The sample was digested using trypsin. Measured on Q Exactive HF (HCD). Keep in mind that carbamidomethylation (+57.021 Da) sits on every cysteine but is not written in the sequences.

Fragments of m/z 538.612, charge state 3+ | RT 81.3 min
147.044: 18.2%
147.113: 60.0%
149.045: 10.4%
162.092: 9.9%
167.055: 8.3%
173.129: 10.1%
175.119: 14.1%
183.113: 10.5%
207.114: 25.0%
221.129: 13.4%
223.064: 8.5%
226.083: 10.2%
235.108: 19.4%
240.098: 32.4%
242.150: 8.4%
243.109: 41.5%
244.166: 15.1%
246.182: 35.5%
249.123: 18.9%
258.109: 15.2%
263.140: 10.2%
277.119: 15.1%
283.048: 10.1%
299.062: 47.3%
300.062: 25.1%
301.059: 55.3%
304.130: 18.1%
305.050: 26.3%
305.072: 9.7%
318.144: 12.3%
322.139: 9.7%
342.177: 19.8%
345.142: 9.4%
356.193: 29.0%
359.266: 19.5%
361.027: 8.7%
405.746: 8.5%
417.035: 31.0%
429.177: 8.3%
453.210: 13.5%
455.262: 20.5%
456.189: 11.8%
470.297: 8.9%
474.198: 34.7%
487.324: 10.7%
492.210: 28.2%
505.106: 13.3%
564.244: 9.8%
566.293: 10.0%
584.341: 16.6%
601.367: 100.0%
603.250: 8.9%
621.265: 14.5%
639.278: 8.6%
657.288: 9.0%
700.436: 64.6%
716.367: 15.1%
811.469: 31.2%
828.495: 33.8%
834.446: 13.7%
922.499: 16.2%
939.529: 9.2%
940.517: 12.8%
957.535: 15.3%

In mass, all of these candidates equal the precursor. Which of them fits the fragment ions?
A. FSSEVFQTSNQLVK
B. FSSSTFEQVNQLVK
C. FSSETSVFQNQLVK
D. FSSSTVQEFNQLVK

FSSSTFEQVNQLVK, listed as B.

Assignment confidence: near certain, 99%
Explained peaks:
- y1 +K, 147.113
- y2 +V, 246.182
- y3 +L, 359.266
- y4 +Q, 487.324
- y4 2+, 244.166
- y5 +N, 601.367
- y6 +V, 700.436
- y7 +Q, 828.495
- y8 +E, 957.535
- b2 +FS, 235.108
- b3 +S, 322.139
- b6 +STF, 657.288
- y4-NH3, 470.297
- y5-NH3, 584.341
- y7-NH3, 811.469
- y8-H2O, 939.529
- y8-NH3, 940.517
- b3-H2O, 304.130
- b5-H2O, 492.210
- b6-H2O, 639.278
- a2, 207.114
- int(TF-CO), 221.129
- int(EQ-H2O), 240.098
- int(QL), 242.150
- int(NQ), 243.109
- int(TF), 249.123
- int(EQ), 258.109
- int(FE), 277.119
- int(QVN), 342.177
- int(NQL), 356.193
- int(VNQL), 455.262